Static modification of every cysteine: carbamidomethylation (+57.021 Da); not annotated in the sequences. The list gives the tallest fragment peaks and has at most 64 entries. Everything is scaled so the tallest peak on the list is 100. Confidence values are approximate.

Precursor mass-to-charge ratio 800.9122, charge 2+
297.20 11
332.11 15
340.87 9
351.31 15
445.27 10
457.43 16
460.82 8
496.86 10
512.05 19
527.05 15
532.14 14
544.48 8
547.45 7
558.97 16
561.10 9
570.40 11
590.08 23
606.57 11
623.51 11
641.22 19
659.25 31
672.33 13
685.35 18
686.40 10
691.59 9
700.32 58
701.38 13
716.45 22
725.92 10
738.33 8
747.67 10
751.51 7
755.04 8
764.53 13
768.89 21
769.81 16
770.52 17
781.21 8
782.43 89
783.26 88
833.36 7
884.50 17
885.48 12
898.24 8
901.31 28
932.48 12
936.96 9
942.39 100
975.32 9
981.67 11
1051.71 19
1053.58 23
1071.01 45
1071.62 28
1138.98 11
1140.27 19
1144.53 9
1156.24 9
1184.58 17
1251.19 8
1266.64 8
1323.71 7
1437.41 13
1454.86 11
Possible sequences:
  TVDTLEGANPASLANK, probability 99%
PTMs: none
Calculated mass: 1599.8104 Da
Precursor error: -0.4 ppm
Backbone bonds with an ion: 7 of 15
Observed mass: 1599.810 Da
Annotation: y10 942.39, y7 700.32, b6 659.25, y11 1071.62, b9 901.31, b6-H2O 641.22, y12 1184.58, y3 332.11, y5 532.14, y7 M+1 701.38, y4 445.27, b14-NH3 1323.71

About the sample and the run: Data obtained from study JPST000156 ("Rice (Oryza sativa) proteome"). Species of origin: Oryza sativa. Sample details: material: undifferentiated cultured cells; extract: tryptic digest; fraction: SCX fraction 1. Protein cleavage by trypsin. Spectra were acquired on LTQ Orbitrap. Fragment masses are of low resolution, good to about 0.5 m/z.